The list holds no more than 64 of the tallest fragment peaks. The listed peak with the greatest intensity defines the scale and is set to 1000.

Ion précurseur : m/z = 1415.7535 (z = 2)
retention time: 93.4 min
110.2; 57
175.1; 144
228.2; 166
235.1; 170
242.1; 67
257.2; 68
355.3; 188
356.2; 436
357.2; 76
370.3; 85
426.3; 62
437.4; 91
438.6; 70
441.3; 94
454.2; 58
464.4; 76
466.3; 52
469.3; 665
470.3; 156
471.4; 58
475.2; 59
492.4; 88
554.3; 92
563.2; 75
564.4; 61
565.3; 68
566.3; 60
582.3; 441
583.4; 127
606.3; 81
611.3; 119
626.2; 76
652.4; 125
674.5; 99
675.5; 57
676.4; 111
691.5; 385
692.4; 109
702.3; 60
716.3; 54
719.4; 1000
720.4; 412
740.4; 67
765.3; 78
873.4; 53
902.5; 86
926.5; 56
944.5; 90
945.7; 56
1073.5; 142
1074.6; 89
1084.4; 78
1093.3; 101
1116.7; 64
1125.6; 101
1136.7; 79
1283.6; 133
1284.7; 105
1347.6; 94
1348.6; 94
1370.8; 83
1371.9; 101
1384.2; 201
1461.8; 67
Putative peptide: VQQLIHPGAEALLLPNPISVEM(ox)SAMR
Conf.: 0.85
Other contenders: VQQLIHPGAEALLLPNPISVEMSAM(ox)R, probability 0.15
Same sequence; the site is what is uncertain.
Chemical formula: C124H208N34O37S2 | Error: +1.5 ppm | Share of listed intensity explained: 65% | Backbone bonds with an ion: 15 of 25 | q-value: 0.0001 | Measured neutral mass: 2829.492 Da | Stretches of unproven order: V1-Q2, P7-G8, A11-L13, P15-N16, P17-V20, S23-M25
Fragment assignments (best match):
110.2; 57 "imm. H"
175.1; 144 "y(1)"
228.2; 166 "b(2)"
235.1; 170 "unassigned"
242.1; 67 "unassigned"
257.2; 68 "unassigned"
355.3; 188 "unassigned"
356.2; 436 "b(3)"
357.2; 76 "b(3) 13C"
370.3; 85 "unassigned"
426.3; 62 "unassigned"
437.4; 91 "unassigned"
438.6; 70 "unassigned"
441.3; 94 "a(4)"
454.2; 58 "unassigned"
464.4; 76 "y(4)"
466.3; 52 "unassigned"
469.3; 665 "b(4)"
470.3; 156 "b(4) 13C"
471.4; 58 "unassigned"
475.2; 59 "unassigned"
492.4; 88 "unassigned"
554.3; 92 "a(5)"
563.2; 75 "unassigned"
564.4; 61 "unassigned"
565.3; 68 "b(5)-NH3"
566.3; 60 "unassigned"
582.3; 441 "b(5)"
583.4; 127 "b(5) 13C"
606.3; 81 "unassigned"
611.3; 119 "y(5)"
626.2; 76 "unassigned"
652.4; 125 "unassigned"
674.5; 99 "unassigned"
675.5; 57 "unassigned"
676.4; 111 "unassigned"
691.5; 385 "a(6)"
692.4; 109 "unassigned"
702.3; 60 "b(6)-NH3"
716.3; 54 "unassigned"
719.4; 1000 "b(6)"
720.4; 412 "b(6) 13C"
740.4; 67 "y(6)"
765.3; 78 "unassigned"
873.4; 53 "b(8)"
902.5; 86 "unassigned"
926.5; 56 "unassigned"
944.5; 90 "b(9)"
945.7; 56 "b(9) 13C"
1073.5; 142 "b(10)"
1074.6; 89 "b(10) 13C"
1084.4; 78 "unassigned"
1093.3; 101 "unassigned"
1116.7; 64 "a(11)"
1125.6; 101 "y(21)++"
1136.7; 79 "y(10)"
1283.6; 133 "unassigned"
1284.7; 105 "unassigned"
1347.6; 94 "y(12)"
1348.6; 94 "y(12) 13C"
1370.8; 83 "b(13)"
1371.9; 101 "unassigned"
1384.2; 201 "unassigned"
1461.8; 67 "unassigned"

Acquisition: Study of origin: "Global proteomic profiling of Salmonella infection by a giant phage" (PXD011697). The sample under study is from Salmonella phage SPN3US. Conditions of this sample: material: cells; medium: M9CA medium with glucose. Peptides were produced with trypsin as the protease. Instrument for these spectra: Orbitrap Fusion Lumos. Expect fragment mass errors of up to 0.5 m/z.